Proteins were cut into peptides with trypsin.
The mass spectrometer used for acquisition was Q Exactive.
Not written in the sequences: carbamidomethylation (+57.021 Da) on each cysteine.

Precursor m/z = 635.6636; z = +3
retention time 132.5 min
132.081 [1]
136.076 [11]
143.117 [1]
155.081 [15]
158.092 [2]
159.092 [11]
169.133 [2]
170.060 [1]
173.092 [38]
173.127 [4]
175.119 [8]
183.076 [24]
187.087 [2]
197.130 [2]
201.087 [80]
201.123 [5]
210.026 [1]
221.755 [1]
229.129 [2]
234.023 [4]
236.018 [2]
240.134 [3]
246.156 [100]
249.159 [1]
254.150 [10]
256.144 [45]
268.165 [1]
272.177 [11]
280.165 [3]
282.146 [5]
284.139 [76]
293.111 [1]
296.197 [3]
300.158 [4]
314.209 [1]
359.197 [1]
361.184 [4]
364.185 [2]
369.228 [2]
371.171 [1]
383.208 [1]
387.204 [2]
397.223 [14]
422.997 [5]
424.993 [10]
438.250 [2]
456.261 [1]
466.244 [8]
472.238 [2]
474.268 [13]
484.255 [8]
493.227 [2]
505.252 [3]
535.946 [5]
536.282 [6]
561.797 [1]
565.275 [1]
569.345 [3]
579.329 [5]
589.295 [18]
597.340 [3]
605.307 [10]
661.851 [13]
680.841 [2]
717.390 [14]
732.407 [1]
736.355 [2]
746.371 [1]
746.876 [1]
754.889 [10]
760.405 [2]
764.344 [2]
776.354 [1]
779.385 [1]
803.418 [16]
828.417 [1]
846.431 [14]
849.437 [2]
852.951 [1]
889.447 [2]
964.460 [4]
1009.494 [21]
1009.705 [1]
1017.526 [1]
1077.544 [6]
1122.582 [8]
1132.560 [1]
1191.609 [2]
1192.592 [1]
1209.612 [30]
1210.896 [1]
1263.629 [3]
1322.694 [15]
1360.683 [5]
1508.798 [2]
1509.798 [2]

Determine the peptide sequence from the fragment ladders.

Converting the precursor at m/z 635.6636 (3+) to neutral mass gives 1903.969 Da.

Here is the y series, read from the C-terminus and starting from water plus a proton (19.018):
y1 175.119: +156.101 = R
y2 246.156: +71.037 = A
y3 361.184: +115.028 = D
y4 474.268: +113.084 = L/I
y5 589.295: +115.027 = D
y6 717.390: +128.095 = K
y7 846.431: +129.041 = E
y8 1009.494: +163.063 = Y
y9 1122.582: +113.088 = L/I
y10 1209.612: +87.030 = S
y11 1322.694: +113.082 = L/I
Mass difference, last y ion to MH+: 582.28 = an unresolved gap

b ions, from the N-terminus, starting at a proton (1.007):
b2 201.087: +200.080 = perhaps A + E (order unknown)
b3 300.158: +99.071 = V

b 300.158 plus y 1322.694 differs from the neutral mass plus two protons by 283.13 = perhaps P + W (order unknown)

The steps fix [200.080]V[283.13]LSLYEKDLDAR, where a mass stands for residues that they leave open. Mass does not tell L from I, so L stands for either.

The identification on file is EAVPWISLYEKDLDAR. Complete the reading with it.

Gap 200.080 -> EA (200.080)
Gap 283.13 -> PW (283.132)
Calculated mass 1903.968 Da; observed 1903.969 Da.

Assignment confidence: 99%
Marked peaks: Imm-Y = 136.076, y(1)-NH3 = 158.092, Imm-W = 159.092, int(VP-CO) = 169.133, a(2) = 173.092, int(IS-CO) = 173.127, y(1) = 175.119, b(2)-H2O = 183.076, int(VP) = 197.130, b(2) = 201.087, int(IS) = 201.123, y(2)-NH3 = 229.129, y(2) = 246.156, int(PW-CO) = 256.144, int(AVP) = 268.165, b(3)-H2O = 282.146, int(PW) = 284.139, int(YE) = 293.111, int(ISL-H2O) = 296.197, b(3) = 300.158, int(ISL) = 314.209, y(6)(2+) = 359.197, y(3) = 361.184, int(SLY) = 364.185, int(VPW) = 383.208, int(WIS) = 387.204, int(PWI) = 397.223, y(4)-H2O = 456.261, int(KDLD) = 472.238, y(4) = 474.268, int(PWIS) = 484.255, int(SLYE) = 493.227, y(8)(2+) = 505.252, y(13)(3+) = 535.946, y(13)(3+) isotope = 536.282, y(9)(2+) = 561.797, b(5)-H2O = 565.275, y(5) = 589.295, int(PWISL) = 597.340, y(10)(2+) = 605.307, y(11)(2+) = 661.851, y(6) = 717.390, y(12)-NH3(2+) = 746.371, y(12)-NH3(2+) isotope = 746.876, y(12)(2+) = 754.889, int(PWISLY) = 760.405, y(13)(2+) = 803.418, y(7)-H2O = 828.417, y(7) = 846.431, y(14)(2+) = 852.951, y(8) = 1009.494, y(9) = 1122.582, y(10)-H2O = 1191.609, y(10)-NH3 = 1192.592, y(10) = 1209.612, y(11) = 1322.694